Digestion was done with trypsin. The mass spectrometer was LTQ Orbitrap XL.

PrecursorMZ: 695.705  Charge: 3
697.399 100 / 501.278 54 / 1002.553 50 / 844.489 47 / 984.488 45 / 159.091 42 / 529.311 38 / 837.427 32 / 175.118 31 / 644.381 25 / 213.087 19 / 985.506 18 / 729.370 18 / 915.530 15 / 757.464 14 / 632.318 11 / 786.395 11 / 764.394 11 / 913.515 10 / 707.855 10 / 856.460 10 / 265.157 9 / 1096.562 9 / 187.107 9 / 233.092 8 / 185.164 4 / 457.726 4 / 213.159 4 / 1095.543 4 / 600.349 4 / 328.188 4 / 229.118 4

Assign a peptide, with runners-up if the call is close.
LRQEYFFVSASLQDLLR
Estimated confidence: secure, 99%
Lower-ranked matches: none

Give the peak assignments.
175.118 y1 | 644.381 y5 | 757.464 y6 | 837.427 b6 | 844.489 y7 | 915.530 y8 | 984.488 b7 | 1002.553 y9

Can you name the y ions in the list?
y1, y5, y6, y7, y8 and y9.

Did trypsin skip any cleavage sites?
Missed cleavages: 1; C-terminal to R2.